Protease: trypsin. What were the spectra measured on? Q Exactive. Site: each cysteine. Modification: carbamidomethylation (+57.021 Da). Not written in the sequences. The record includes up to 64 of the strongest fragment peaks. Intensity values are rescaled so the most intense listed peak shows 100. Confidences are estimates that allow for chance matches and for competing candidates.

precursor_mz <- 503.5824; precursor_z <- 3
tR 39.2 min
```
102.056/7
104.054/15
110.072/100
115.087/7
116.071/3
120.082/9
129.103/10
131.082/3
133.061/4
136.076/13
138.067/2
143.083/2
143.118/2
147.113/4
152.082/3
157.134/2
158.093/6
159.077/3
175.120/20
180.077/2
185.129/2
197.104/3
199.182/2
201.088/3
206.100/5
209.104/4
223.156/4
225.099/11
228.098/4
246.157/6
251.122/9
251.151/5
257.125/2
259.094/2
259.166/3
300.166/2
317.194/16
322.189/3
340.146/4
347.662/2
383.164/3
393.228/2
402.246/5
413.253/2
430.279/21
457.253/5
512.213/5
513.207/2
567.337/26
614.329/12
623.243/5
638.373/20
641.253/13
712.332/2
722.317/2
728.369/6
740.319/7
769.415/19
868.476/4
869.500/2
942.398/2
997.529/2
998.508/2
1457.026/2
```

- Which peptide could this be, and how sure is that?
  HSSAEEVMAHLAAR (prob. 0.99)

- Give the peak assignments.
  Imm-E (102.056); Imm-M (104.054); Imm-H (110.072); int(AA-CO) (115.087); int(SA-CO) (131.082); int(AA) (143.083); int(LA-CO) (157.134); y(1)-NH3 (158.093); int(SA) (159.077); y(1) (175.120); int(LA) (185.129); a(2) (197.104); int(AE) (201.088); int(AH) (209.104); int(HL-CO) (223.156); b(2) (225.099); y(2) (246.157); int(HL) (251.151); int(EE) (259.094); y(3)-NH3 (300.166); y(3) (317.194); int(AHL) (322.189); int(MAH) (340.146); b(4) (383.164); int(AHLA) (393.228); y(4)-NH3 (413.253); y(4) (430.279); b(5) (512.213); y(5) (567.337); b(6)-H2O (623.243); y(6) (638.373); b(6) (641.253); a(7) (712.332); b(7)-H2O (722.317); b(7) (740.319); y(7) (769.415); y(8) (868.476); b(9) (942.398); y(9) (997.529)